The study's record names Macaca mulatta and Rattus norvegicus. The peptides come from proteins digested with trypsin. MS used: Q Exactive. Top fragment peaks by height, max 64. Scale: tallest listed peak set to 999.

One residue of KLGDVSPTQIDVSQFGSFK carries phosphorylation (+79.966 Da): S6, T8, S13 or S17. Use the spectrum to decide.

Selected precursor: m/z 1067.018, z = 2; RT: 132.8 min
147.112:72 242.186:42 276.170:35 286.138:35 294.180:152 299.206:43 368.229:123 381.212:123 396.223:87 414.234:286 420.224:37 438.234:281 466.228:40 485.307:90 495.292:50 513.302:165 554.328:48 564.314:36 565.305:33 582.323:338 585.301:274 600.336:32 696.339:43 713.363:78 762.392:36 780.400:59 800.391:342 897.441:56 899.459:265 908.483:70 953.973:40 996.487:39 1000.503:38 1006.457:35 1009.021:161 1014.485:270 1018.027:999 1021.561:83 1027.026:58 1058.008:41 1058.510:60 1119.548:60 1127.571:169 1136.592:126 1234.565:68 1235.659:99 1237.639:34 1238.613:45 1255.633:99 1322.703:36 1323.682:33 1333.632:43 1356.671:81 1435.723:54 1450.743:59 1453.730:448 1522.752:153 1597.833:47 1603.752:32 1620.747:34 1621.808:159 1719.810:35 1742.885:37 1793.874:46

The site is S6: KLGDVS[Phospho]PTQIDVSQFGSFK. y12 at 1356.671 and y13 at 1453.730 can be explained by S6 but not by T8. ion(s): y7 at 800.391, y9 at 1014.485 and y13 at 1453.730 | fits: S6 | does not fit: S13. The modification must be on S6, not on S17, to fit y4 at 438.234, y7 at 800.391 and y13 at 1453.730.

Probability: 0.99
Interpreted peaks: 1018.027 = p-H3PO4²⁺ | 1453.730 = y13 | 800.391 = y7 | 582.323 = b6-H3PO4 | 414.234 = b4 | 438.234 = y4 | 585.301 = y5 | 1014.485 = y9 | 899.459 = y8 | 1127.571 = y10 | 513.302 = b5 | 1621.808 = y15-H3PO4 | 1522.752 = y14-H3PO4 | 294.180 = y2 | 1136.592 = b11-H3PO4 | 381.212 = y3 | 1255.633 = y11 | 1235.659 = b12-H3PO4 | 485.307 = a5 | 396.223 = b4-H2O | 1021.561 = b10-H3PO4 | 1356.671 = y12 | 713.363 = y6 | 147.112 = y1 | 908.483 = b9-H3PO4 | 1234.565 = b11 | 1119.548 = b10 | 1058.510 = p-NH3²⁺ | 1450.743 = b14-H3PO4 | 897.441 = y17-H3PO4²⁺ | 1435.723 = y13-H2O | 495.292 = b5-H2O | 1793.874 = y17-H3PO4 | 1238.613 = y11-NH3 | 696.339 = y6-NH3 | 299.206 = b3 | 1333.632 = b12 | 242.186 = b2 | 1058.008 = p-H2O²⁺ | 953.973 = y18-H3PO4²⁺ | 420.224 = y4-H2O | 1006.457 = b9 | 286.138 = internal LGD | 276.170 = y2-H2O